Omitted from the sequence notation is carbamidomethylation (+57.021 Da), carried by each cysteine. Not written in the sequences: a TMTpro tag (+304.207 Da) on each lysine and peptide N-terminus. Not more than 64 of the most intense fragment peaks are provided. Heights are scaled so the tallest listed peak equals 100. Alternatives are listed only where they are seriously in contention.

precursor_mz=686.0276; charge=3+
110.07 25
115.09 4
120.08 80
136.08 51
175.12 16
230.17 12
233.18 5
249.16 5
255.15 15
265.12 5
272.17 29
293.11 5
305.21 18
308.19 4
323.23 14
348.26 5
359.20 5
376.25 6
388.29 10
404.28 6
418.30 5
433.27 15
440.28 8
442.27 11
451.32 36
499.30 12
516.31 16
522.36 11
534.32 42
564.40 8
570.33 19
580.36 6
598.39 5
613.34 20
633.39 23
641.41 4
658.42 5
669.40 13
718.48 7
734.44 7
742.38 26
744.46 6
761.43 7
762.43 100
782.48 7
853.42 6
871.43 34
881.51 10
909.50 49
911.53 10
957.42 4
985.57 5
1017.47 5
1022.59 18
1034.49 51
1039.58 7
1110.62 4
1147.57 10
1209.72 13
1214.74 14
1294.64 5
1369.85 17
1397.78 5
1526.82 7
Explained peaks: 175.12 -> y1 +R, 272.17 -> y2 +P, 442.27 -> y4 +GI, 499.30 -> y5 +G, 613.34 -> y6 +N, 742.38 -> y7 +E, 871.43 -> y8 +E, 1034.49 -> y9 +Y, 1147.57 -> y10 +L, 1294.64 -> y11 +F, 433.27 -> b1 +Q, 534.32 -> b2 +T, 633.39 -> b3 +V, 762.43 -> b4 +E, 909.50 -> b5 +F, 1022.59 -> b6 +L, 255.15 -> y2-NH3, 853.42 -> y8-H2O, 1017.47 -> y9-NH3, 516.31 -> b2-H2O, 734.44 -> a4, 881.51 -> a5, 265.12 -> int(YE-CO), 293.11 -> int(YE), 120.08 -> imm. F, 136.08 -> imm. Y, 305.21 -> tag ion
Candidate sequences: {"QTVEFLYEENGGIPR": "confident, 99%"}
Molecular formula: C86[13C]7H143N21[15N]2O29
Monoisotopic mass: 2055.0598 Da
Intensity explained: 67%
Organism: Rattus norvegicus
Order not fixed by the main ion series: G12-I13

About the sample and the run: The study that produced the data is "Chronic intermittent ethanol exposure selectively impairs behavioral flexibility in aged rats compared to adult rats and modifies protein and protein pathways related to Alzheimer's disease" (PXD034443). The analysed material came from Rattus norvegicus. Sample details: material: hippocampus; time: young adult (8 weeks old at start); tmt mix: ethanol gavage and water gavage rats; fraction: 17. The peptides come from proteins digested with trypsin. Tandem mass spectra were obtained on Q Exactive HF.